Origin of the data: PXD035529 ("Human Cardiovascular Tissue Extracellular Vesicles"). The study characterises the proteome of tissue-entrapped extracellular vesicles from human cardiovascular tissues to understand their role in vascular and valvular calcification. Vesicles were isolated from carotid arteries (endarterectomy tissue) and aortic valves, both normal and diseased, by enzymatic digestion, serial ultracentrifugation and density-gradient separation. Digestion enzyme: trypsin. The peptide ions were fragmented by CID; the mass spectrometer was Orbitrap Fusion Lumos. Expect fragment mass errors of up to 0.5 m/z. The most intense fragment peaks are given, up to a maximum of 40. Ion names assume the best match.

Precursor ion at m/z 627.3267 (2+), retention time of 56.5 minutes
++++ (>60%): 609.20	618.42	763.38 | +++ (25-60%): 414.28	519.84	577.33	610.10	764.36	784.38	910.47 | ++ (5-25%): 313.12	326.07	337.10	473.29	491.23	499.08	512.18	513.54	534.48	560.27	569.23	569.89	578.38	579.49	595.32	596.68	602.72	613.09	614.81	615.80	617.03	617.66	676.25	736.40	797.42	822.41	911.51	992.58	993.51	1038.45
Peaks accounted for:
y4 414.28
y5 +M(+31.99) 577.33
y6 +V 676.25
y7 +S 763.38
y8 +F 910.47
b4 491.23
b4-H2O 473.29
b7-H2O 822.41
b5-H2O or y5-NH3 560.27
prec-H2O(2+) 618.42
y7 iso1 764.36
y8 iso1 911.51
First choice: ETLFSVM(+31.99)PGLK
Certainty: probable
PTMs: dioxidation on M7 | Chemical formula: C56H92N12O18S | Share of listed intensity explained: 37% | Bond coverage: 5 of 10 | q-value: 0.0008 | Observed mass: 1252.639 Da | Order taken from the database: E1-L3, P8-K11